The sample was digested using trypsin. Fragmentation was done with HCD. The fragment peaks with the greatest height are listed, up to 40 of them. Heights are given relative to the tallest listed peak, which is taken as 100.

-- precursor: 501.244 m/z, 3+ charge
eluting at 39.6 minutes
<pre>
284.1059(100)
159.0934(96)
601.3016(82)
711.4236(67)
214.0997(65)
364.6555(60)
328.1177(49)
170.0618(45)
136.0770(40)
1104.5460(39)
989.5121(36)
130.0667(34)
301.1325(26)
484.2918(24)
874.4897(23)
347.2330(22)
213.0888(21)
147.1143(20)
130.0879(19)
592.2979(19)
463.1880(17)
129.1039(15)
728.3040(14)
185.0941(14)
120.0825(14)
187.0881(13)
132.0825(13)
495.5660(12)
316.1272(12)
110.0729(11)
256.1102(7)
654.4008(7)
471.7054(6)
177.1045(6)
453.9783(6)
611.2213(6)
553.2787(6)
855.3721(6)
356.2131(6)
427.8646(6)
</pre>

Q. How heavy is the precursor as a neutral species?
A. The expression (m/z − 1.00728) × 3 evaluates to 1500.710 Da.

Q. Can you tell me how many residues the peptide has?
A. Residue count: 13.

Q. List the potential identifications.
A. {"WNPDDYGGIHSIK": "99%"}

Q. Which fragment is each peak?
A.
ion	m/z
b2-NH3	284.1059
immonium W	159.0934
y11++	601.3016
y7	711.4236
int(PDD)	328.1177
immonium Y	136.0770
y10	1104.5460
y9	989.5121
b2	301.1325
y4	484.2918
y8	874.4897
y3	347.2330
int(PD)	213.0888
y1	147.1143
y1-NH3	130.0879
y11-H2O++	592.2979
y1-H2O	129.1039
int(PD-CO)	185.0941
parent-NH3+++	495.5660
immonium H	110.0729
y6	654.4008
b5-NH3	611.2213
y7++	356.2131

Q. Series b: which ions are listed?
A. b2.

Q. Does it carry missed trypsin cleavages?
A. It has none.